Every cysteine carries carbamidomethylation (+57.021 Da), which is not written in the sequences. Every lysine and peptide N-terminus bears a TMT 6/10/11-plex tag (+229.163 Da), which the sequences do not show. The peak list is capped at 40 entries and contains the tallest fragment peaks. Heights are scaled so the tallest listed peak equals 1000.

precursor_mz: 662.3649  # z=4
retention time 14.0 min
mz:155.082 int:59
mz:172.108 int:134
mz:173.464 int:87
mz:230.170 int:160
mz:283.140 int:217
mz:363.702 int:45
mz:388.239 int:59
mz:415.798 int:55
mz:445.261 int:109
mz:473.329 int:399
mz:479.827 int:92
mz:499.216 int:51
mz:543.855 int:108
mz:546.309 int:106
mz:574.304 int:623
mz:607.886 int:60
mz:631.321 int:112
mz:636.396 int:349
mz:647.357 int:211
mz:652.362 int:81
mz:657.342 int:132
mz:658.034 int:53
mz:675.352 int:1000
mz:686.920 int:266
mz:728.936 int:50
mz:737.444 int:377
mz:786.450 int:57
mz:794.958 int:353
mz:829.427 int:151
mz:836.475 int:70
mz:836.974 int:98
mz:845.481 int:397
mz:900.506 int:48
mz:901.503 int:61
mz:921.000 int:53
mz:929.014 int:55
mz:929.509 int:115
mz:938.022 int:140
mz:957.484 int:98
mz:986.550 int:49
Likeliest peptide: SAGETPGQTDTTGQQQKPK
Posterior probability: 99%
Modified residues: only the fixed ones; Backbone bonds with an ion: 16 of 18; Observed mass: 2645.430 Da
Fragment assignments:
473.329,y(2)
415.798,y(3)^2+
479.827,y(4)^2+
543.855,y(5)^2+
607.886,y(6)^2+
636.396,y(7)^2+
686.920,y(8)^2+
737.444,y(9)^2+
794.958,y(10)^2+
845.481,y(11)^2+
938.022,y(13)^2+
986.550,y(14)^2+
658.034,y(14)^3+
388.239,b(2)
445.261,b(3)
574.304,b(4)
675.352,b(5)
829.427,b(7)
957.484,b(8)
728.936,y(9)-17^2+
786.450,y(10)-17^2+
836.475,y(11)-18^2+
836.974,y(11)-17^2+
900.506,y(12)-18^2+
929.014,y(13)-18^2+
929.509,y(13)-17^2+
657.342,b(5)-18
546.309,a(4)
647.357,a(5)
155.082,int PG
283.140,int PGQ
499.216,int PGQTD
230.170,cleaved tag

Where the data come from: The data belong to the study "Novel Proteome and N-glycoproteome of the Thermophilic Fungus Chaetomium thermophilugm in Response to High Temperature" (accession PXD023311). The sample analysed here came from Thermochaetoides thermophila. The sample: strain: CGMCC 3.17990; material: mycelium; medium: CCM medium; time: 3 days growth; temperature: 30, 50 and 55 °C mixed in one TMT set; fraction: 1. The protease here was trypsin. Spectra were acquired by HCD fragmentation; the instrument was Q Exactive Plus.